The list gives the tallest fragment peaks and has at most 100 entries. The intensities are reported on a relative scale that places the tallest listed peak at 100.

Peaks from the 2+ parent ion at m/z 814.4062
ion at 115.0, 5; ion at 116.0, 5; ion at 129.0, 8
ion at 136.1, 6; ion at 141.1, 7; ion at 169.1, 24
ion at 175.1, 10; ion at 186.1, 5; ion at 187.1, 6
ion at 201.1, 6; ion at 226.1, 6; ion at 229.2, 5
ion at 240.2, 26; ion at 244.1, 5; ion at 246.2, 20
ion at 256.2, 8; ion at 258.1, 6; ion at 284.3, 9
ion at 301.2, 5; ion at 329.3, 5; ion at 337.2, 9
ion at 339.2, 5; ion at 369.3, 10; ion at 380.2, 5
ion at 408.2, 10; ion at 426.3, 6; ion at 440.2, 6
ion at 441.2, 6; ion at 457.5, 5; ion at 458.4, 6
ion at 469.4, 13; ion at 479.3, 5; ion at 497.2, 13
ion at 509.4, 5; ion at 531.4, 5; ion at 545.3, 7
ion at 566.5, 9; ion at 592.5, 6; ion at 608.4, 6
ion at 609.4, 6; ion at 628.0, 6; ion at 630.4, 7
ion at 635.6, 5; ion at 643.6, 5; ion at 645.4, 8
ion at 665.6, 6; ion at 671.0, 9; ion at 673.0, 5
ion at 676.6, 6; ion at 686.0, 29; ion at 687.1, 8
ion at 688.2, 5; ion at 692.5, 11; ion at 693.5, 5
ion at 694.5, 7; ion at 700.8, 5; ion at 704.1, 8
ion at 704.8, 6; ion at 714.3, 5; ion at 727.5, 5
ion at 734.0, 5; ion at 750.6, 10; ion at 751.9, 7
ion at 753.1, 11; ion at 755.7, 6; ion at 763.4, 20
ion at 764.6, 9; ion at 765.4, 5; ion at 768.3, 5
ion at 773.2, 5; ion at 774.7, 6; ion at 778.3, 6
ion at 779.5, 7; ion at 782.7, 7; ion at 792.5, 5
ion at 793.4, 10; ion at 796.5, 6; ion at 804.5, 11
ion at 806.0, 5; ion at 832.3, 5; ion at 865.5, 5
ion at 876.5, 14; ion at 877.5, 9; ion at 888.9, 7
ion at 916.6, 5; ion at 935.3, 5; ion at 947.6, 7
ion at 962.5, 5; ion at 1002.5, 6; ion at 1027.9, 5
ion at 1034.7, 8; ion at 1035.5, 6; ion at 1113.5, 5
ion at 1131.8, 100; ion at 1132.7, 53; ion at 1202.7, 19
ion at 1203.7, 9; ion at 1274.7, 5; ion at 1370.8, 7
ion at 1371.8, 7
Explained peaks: y1 +R (175.1) | y2 +A (246.2) | y4 +PD (458.4) | y5 +S (545.3) | y6 +F (692.5) | y7 +A (763.4) | y8 +I (876.5) | y9 +A (947.6) | y10 +S (1034.7) | y11 +P (1131.8) | y12 +A (1202.7) | y14 +PA (1370.8) | y14^2+ (686.0) | b2 +EG (187.1) | b3 +A (258.1) | b5 +PA (426.3) | b6 +A (497.2) | b10 (865.5) | y2-NH3 (229.2) | b2-H2O (169.1) | b3-H2O (240.2) | b4-H2O (337.2) | b5-H2O (408.2) | b6-H2O (479.3) | a6 (469.4) | y11^2+ or a7 (566.5) | y6 iso1 (693.5) | y7 iso1 (764.6) | y8 iso1 (877.5) | y10 iso1 (1035.5) | y11 iso1 (1132.7) | y12 iso1 (1203.7) | y14 iso1 (1371.8)
Interpretation: EGAPAAPSAIAFSPDAR
Probability correct: 99%
Other candidates: none
Modified residues: none; Share of listed intensity explained: 54%; Bond coverage: 13 of 16; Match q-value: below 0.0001; Source protein: WD domain, G-beta repeat-containing protein (TGME49_269770, S8F1A6); Residues: 743-759; Taxon: Toxoplasma gondii; Residues the ladder does not order: E1-G2, P4-A5, P14-D15

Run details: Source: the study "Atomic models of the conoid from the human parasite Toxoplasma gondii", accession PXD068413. The sample was prepared from Toxoplasma gondii. The proteins had been digested by trypsin. The measurements were made on Orbitrap Eclipse. Fragment m/z values are accurate only to about 0.5.